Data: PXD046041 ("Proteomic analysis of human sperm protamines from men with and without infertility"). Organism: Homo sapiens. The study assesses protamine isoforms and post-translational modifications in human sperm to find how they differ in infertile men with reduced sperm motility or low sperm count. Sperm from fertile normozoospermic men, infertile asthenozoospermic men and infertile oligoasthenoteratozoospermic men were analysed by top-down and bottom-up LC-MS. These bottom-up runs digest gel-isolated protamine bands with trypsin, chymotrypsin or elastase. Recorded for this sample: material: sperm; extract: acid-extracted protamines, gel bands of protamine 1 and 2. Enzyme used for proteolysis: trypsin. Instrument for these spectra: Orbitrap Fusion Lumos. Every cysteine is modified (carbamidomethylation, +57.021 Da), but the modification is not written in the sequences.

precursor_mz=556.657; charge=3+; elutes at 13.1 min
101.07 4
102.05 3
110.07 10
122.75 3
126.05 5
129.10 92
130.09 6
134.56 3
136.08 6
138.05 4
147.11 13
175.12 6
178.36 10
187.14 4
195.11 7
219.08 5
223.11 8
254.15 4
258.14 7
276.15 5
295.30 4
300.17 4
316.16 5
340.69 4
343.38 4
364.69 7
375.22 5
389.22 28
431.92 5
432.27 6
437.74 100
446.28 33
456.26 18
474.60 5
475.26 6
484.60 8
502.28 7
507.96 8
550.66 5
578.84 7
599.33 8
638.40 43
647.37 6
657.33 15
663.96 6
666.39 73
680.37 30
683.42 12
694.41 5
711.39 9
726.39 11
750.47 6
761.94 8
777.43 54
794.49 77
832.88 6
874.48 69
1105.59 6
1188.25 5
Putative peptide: RPTTPIKPPPAHVEK 99%
Modified residues: none | Share of listed intensity explained: 76% | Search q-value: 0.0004
Ion assignments: 102.05 is immonium E, 110.07 is immonium H, 129.10 is y1-H2O, 130.09 is y1-NH3, 147.11 is y1, 195.11 is internal PP, 258.14 is y2-H2O, 276.15 is y2, 340.69 is y6^2+, 375.22 is y3, 389.22 is y7^2+, 437.74 is y8^2+, 446.28 is b8^2+, 456.26 is b4, 550.66 is precursor-H2O^3+, 578.84 is b11^2+, 599.33 is internal PPPAHV, 638.40 is a6, 647.37 is b12^2+, 666.39 is b6, 680.37 is y6, 777.43 is y7, 794.49 is b7, 874.48 is y8